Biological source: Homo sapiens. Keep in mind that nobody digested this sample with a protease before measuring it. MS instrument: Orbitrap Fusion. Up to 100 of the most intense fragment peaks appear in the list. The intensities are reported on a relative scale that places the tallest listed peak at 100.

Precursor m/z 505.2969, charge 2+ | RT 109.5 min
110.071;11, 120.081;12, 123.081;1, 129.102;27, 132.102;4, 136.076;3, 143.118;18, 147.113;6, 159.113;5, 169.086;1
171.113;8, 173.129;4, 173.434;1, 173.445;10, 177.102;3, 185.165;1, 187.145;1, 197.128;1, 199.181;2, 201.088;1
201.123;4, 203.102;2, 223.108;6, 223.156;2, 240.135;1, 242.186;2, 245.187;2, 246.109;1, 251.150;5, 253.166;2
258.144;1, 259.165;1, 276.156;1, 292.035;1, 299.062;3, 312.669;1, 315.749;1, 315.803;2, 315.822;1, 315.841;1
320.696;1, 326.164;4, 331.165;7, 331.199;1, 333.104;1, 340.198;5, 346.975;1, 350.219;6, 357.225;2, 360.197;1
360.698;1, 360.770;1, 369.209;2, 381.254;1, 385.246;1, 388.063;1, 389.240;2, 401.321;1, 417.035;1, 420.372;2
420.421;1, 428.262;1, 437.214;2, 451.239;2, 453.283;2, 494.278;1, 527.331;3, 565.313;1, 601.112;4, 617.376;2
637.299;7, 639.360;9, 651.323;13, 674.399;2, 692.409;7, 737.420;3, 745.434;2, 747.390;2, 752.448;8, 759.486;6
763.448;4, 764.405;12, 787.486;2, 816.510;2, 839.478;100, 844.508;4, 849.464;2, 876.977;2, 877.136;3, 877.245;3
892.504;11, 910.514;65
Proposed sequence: VASIRLFGF
How sure: 99%
Formula: C49H76N12O11 | Share of listed intensity explained: 54% | Backbone bonds with an ion: 7 of 8 | Measured neutral mass: 1008.579 Da | Order taken from the database: L6-F7
Annotation: 120.081 -> Imm-F | 143.118 -> a2 | 171.113 -> b2 | 173.129 -> int. SI-CO | 201.123 -> int. SI | 223.108 -> y2 | 240.135 -> b3-H2O | 258.144 -> b3 | 357.225 -> int. SIR | 428.262 -> int. ASIR | 527.331 -> b5 | 639.360 -> y5 | 752.448 -> y6 | 759.486 -> a7 | 787.486 -> b7 | 816.510 -> a8 | 839.478 -> y7 | 844.508 -> b8 | 892.504 -> y8-H2O | 910.514 -> y8